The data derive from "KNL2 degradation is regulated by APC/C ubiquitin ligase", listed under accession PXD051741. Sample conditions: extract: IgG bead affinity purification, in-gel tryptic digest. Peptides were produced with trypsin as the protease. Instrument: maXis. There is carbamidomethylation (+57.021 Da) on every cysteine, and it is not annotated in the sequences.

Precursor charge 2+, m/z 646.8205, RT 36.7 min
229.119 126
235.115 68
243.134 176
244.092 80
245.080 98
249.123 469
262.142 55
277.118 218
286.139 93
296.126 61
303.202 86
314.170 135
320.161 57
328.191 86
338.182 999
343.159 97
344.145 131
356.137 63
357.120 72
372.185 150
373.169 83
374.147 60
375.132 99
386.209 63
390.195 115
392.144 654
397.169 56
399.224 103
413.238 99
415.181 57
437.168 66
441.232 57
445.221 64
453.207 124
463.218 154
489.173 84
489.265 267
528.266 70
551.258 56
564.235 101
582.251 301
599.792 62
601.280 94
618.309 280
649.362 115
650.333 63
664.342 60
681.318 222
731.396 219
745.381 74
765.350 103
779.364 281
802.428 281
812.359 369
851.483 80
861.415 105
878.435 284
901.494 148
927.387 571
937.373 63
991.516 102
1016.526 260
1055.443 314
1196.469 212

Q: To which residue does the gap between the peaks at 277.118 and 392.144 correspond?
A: Gap: 115.026 | Match: aspartate (D) | Residue mass: 115.027

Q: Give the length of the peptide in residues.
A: 11 amino acid residues.

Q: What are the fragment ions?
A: y3 at 390.195 | y4 at 489.265 | y5 at 618.309 | y6 at 731.396 | y7 at 802.428 | y8 at 901.494 | y9 at 1016.526 | b2 at 277.118 | b3 at 392.144 | y3-18 at 372.185 | y3-17 at 373.169 | y5-17 at 601.280 | a2 at 249.123 | internal-DVA at 286.139 | internal-AIE at 314.170 | internal-VEN at 343.159 | internal-EDV at 344.145 | internal-DVAI at 399.224 | internal-VAIE at 413.238 | internal-EDVA at 415.181

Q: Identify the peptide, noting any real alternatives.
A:
- FEDVAIEVENK (very strong)